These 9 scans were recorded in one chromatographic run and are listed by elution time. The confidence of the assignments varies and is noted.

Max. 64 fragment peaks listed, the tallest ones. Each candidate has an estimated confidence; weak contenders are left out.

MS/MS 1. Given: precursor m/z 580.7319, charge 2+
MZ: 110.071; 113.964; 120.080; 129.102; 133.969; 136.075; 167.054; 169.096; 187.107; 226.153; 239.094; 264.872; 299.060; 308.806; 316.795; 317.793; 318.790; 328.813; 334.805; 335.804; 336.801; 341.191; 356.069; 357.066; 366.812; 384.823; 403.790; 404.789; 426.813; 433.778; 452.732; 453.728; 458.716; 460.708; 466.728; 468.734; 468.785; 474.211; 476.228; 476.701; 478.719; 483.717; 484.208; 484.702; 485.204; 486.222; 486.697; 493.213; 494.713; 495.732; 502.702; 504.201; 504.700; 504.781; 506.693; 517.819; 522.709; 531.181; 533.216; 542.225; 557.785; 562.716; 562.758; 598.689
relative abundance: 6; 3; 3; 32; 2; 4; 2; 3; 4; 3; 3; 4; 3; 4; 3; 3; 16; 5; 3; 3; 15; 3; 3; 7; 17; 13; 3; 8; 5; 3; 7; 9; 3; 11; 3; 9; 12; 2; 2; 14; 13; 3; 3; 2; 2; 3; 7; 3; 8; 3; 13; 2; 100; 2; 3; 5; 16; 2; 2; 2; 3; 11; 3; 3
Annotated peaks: nothing assigned
Possible identities: unassigned

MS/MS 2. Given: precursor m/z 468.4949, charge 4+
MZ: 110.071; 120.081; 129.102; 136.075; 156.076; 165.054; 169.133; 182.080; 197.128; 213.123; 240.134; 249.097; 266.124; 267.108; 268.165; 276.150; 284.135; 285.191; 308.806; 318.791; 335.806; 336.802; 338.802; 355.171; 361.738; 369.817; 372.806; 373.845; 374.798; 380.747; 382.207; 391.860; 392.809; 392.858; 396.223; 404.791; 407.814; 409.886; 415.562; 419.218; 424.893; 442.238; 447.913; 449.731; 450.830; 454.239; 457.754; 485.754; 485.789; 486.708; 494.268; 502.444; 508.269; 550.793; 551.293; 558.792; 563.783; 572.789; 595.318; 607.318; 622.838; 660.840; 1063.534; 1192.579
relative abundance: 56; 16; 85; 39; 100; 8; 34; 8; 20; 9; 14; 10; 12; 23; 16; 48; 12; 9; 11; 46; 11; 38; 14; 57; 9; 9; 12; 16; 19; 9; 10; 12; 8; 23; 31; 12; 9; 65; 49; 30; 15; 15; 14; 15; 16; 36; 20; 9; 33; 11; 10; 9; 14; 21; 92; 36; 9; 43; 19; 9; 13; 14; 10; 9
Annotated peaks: y1 +H at 156.076, y2 +Q at 284.135, y3 +A at 355.171, y4 +V at 454.239, y5 +P at 551.293, y5^2 at 276.150, b10^2 at 595.318, b11^2 +M at 660.840, y2-H2O at 266.124, y2-NH3 at 267.108, y10-H2O at 1063.534, b2-H2O at 240.134, b9-H2O^2 at 550.793, int. PVA at 268.165, int. PVAQ at 396.223, imm(H) at 110.071, imm(F) at 120.081
Possible identities: {"KEQTFREKAAMPVAQH": "90%"}
Modifications: none | Chemical formula: C81H131N25O24S | Mass error: -0.8 ppm

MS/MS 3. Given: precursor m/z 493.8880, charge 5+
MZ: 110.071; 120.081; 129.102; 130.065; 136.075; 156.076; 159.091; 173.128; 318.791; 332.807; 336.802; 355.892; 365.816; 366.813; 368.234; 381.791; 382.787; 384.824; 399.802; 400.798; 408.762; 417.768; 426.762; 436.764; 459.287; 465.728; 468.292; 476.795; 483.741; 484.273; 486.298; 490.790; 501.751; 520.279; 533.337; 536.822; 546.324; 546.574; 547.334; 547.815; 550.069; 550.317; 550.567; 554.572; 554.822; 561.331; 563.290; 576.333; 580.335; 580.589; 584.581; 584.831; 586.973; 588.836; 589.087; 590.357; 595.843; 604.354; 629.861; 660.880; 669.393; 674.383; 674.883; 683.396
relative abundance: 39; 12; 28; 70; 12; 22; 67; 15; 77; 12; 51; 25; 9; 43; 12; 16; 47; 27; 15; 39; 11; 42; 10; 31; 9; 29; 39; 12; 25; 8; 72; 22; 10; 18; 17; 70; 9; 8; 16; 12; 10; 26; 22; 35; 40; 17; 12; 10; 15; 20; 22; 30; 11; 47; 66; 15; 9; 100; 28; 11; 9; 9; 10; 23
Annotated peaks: y1 +H at 156.076, y6^2 at 436.764, y7^2 +V at 486.298, y8^2 +T at 536.822, y9^2 +W at 629.861, b7^2 at 426.762, b8^2 +Q at 490.790, b9^2 +I at 547.334, b10^2 +N at 604.354, b4-NH3 at 468.292, b10-NH3^2 at 595.843, a2 at 173.128, imm(H) at 110.071, imm(Y) at 136.075, imm(W) at 159.091
Possible identities: {"LSKRNPRQINWTVLYRRKH": "90%"}
Modifications: none | Chemical formula: C110H181N39O26 | Mass error: -0.2 ppm

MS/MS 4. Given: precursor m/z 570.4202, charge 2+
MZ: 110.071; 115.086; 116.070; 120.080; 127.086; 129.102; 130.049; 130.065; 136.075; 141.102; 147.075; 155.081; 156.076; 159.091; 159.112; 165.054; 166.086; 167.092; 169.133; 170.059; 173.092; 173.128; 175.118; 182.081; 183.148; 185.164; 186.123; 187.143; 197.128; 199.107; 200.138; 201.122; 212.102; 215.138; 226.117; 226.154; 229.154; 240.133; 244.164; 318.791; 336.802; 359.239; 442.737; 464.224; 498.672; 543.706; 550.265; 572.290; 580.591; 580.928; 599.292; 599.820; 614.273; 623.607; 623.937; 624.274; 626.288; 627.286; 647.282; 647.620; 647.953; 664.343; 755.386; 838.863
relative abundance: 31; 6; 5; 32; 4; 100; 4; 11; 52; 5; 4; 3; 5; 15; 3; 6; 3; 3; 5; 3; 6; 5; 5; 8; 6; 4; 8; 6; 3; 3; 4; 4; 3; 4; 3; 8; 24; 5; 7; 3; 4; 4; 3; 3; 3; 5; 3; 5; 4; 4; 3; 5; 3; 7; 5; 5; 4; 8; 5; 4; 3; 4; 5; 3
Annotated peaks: nothing assigned
Possible identities: no peptide assigned

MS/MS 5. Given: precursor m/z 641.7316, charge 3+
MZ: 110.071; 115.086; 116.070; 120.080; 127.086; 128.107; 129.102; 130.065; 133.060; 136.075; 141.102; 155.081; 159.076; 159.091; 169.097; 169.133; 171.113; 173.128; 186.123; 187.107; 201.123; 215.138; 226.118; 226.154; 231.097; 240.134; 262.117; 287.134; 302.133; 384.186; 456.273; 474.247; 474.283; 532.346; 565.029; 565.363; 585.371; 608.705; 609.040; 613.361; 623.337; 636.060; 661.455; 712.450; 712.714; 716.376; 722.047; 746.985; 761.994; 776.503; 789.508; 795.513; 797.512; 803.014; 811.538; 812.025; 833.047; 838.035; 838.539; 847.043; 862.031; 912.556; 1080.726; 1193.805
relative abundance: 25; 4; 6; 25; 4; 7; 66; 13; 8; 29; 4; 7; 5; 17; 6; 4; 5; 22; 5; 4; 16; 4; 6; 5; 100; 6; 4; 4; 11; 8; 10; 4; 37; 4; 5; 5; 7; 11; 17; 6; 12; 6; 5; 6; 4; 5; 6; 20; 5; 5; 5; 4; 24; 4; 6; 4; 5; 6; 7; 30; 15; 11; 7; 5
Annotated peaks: y2 +PD at 231.097, y3 +A at 302.133, y13^2 at 712.450, y14^2 +K at 776.503, y16^2 +GN at 862.031, y17^2 +T at 912.556, y17^3 at 608.705, b2 +VT at 201.123, b6 at 613.361, b16^2 at 847.043, b3-H2O at 240.134, b15-NH3^2 at 803.014, b16-H2O^2 at 838.035, b16-NH3^2 at 838.539, a2 at 173.128, a6 at 585.371, parent-NH3^3 at 636.060, y17^3 13C at 609.040
Possible identities: {"VTGNKILRILKSKGLAPD": "90%"}
Modifications: none | Chemical formula: C86H155N25O24 | Mass error: +2.7 ppm

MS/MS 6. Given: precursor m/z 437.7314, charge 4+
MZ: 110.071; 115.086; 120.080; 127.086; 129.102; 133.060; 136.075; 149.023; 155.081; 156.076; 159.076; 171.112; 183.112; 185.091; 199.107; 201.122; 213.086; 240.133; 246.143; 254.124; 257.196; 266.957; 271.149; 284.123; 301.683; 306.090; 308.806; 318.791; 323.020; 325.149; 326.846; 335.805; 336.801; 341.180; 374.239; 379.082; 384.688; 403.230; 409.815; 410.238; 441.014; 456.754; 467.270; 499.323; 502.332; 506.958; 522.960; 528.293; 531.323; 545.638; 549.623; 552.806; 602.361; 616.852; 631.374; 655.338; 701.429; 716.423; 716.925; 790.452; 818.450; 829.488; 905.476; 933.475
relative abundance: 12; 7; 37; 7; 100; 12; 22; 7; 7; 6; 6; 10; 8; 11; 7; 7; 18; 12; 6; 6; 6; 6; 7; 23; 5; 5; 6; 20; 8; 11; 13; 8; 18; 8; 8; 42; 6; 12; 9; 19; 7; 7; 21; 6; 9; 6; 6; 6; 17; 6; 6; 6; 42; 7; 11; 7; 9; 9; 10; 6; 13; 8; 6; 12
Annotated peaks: y1 +N at 133.060, y2 +L at 246.143, y3 +K at 374.239, y4 +K at 502.332, y5 +E at 631.374, y10^2 at 552.806, y11^2 +K at 616.852, y15^3 at 549.623, b2 +TP at 199.107, b8-H2O^2 at 384.688, a2 at 171.112
Possible identities: {"TPDAMKAAM[Oxidation]ALEKKLN": "90%"}
Modifications: oxidation on M9 | Chemical formula: C74H130N20O24S2 | Mass error: -2.5 ppm

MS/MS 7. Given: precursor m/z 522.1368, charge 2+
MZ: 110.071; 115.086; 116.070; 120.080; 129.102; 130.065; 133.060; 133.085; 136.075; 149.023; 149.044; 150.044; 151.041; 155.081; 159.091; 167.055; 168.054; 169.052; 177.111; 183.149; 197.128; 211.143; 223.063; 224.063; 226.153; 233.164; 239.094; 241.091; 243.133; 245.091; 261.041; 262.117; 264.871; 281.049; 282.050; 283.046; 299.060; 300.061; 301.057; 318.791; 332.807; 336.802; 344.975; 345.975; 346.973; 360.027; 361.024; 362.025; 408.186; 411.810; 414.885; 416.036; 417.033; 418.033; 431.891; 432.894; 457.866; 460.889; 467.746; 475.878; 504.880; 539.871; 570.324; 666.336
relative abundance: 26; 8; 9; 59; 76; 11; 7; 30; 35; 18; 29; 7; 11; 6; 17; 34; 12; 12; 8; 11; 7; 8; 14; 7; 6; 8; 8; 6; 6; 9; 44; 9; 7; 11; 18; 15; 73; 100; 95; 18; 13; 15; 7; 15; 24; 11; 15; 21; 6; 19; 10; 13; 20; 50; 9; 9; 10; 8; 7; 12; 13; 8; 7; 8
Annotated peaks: nothing assigned
Possible identities: none found

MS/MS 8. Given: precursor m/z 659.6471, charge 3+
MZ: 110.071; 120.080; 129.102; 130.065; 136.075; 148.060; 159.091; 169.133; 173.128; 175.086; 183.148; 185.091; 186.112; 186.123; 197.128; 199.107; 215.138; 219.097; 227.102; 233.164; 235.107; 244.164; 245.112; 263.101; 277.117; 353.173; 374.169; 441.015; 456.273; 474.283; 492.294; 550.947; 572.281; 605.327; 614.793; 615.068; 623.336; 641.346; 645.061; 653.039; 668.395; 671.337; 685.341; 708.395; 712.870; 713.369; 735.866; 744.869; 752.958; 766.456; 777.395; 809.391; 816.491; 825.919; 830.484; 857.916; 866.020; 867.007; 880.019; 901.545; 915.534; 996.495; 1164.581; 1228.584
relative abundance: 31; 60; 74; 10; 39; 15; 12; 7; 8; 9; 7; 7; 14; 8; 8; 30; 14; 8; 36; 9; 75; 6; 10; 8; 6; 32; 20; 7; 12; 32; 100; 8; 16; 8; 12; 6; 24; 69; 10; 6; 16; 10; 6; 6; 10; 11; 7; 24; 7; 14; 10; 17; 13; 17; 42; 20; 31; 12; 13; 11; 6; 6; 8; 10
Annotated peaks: y8 at 996.495, y10 +TM at 1228.584, y10^2 at 614.793, y11^2 +L at 671.337, y12^2 +F at 744.869, y13^2 +E at 809.391, y14^2 +P at 857.916, y14^3 at 572.281, b2 +DF at 263.101, y6-NH3 at 777.395, y10-CH4SO at 1164.581, y12-CH4SO^2 at 712.870, y12-H2O^2 at 735.866, y14-CH4SO^2 at 825.919, a2 at 235.107, int. FPE at 374.169, imm(F) at 120.080, y12-CH4SO^2 13C at 713.369
Possible identities: {"DFPEFLTMMARKM[Oxidation]KDT": "50%", "DFPEFLTMM[Oxidation]ARKMKDT": "35%"}
The site of the modification is ambiguous.

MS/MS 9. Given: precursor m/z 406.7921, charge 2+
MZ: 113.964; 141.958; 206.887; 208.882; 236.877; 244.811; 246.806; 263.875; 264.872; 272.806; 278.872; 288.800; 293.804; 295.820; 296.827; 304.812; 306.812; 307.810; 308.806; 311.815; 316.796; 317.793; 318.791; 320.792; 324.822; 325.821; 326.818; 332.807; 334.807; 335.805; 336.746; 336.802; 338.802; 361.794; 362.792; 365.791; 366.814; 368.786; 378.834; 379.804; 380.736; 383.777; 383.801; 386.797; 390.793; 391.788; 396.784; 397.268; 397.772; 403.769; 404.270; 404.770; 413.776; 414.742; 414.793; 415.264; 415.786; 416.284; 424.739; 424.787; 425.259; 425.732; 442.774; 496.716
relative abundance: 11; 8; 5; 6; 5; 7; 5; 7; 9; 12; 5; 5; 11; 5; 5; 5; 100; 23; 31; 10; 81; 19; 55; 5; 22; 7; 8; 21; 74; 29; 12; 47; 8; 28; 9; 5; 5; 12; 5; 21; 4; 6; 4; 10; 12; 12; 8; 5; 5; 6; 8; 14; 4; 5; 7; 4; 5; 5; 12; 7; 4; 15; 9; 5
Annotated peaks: nothing assigned
Possible identities: no reliable match

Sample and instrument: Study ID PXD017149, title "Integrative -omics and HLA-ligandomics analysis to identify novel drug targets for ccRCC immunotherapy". Sample species: Homo sapiens. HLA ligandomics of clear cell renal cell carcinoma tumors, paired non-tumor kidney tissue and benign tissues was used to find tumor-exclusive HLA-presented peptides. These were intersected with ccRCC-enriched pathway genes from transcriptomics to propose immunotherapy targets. Conditions of this sample: material: tumor tissue; clinical group: clear cell renal cell carcinoma; extract: HLA class II peptides (Tü39 and L243 immunoprecipitation). No protease digestion was performed before the peptides were measured. Acquired on LTQ Orbitrap with HCD.